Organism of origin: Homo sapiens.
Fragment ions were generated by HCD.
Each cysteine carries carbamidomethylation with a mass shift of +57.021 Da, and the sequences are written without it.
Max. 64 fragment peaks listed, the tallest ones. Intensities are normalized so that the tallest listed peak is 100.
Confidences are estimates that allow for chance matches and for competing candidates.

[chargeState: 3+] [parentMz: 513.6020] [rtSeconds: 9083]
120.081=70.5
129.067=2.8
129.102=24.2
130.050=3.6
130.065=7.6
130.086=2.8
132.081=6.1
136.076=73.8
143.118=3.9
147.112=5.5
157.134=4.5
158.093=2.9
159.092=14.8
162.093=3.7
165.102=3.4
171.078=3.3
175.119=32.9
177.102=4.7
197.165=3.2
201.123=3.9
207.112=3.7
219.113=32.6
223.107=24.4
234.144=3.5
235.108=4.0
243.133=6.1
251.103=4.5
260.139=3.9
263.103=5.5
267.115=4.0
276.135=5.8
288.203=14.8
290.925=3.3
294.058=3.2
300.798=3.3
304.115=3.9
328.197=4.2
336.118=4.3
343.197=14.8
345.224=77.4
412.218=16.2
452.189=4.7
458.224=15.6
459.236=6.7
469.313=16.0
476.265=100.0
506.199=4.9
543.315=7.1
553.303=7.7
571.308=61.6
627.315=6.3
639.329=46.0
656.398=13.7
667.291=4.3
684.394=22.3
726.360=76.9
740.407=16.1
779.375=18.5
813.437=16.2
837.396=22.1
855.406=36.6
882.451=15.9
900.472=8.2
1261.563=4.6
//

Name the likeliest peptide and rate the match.
KVDDLLESYMGIR (0.99)

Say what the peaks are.
175.119: y1+; 288.203: y2+; 345.224: y3+; 476.265: y4+; 639.329: y5+; 726.360: y6+; 855.406: y7+; 343.197: b3+; 458.224: b4+; 571.308: b5+; 684.394: b6+; 813.437: b7+; 900.472: b8+; 158.093: y1-NH3+; 328.197: y3-NH3+; 459.236: y4-NH3+; 837.396: y7-H2O+; 553.303: b5-H2O+; 882.451: b8-H2O+; 543.315: a5+; 656.398: a6+; 223.107: internal-SY-CO; 243.133: internal-LE; 251.103: internal-SY; 136.076: Imm-Y

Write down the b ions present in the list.
b3, b4, b5, b6, b7 and b8.

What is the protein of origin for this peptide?
PDZ domain-containing protein GIPC1 (GIPC1, O14908), residues 267 to 279; it is shared, with other genes numbering 1.

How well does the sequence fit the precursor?
From the calculated m/z, 513.6010, an error of +2.0 ppm follows.